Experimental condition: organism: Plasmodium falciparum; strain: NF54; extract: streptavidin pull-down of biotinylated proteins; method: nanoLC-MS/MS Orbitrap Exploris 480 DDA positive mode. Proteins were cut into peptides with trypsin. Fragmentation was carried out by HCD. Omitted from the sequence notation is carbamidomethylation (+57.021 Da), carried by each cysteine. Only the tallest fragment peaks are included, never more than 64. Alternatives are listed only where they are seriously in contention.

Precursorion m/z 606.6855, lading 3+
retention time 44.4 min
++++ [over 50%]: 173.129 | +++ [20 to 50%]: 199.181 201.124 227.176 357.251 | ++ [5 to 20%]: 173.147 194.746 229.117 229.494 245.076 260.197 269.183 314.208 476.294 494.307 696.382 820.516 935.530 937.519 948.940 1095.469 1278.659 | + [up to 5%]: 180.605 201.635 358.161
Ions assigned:
- a2, 173.129
- internal-IL-CO, 199.181
- b2, 201.124
- y3, 357.251
- internal-IL, 227.176
- y11, 1278.659
- y8, 935.530
- b3, 314.208
- y12++, 696.382
- internal-DE, 245.076
- internal-ID, 229.117
- y4, 494.307
- y2, 260.197
- y7, 820.516
- internal-IDE, 358.161
Top candidate: SILLIDEVDNVLHPLK
Assignment confidence: 0.99
Mods: none
Calculated monoisotopic mass: 1817.0299 Da
Mass error: +2.6 ppm
Matched intensity: 85%
Backbone bonds with an ion: 9 of 15
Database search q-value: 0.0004
Observed mass: 1817.035 Da
Residues the ladder does not order: S1-I2, D6-V8, N10-L12, L15-K16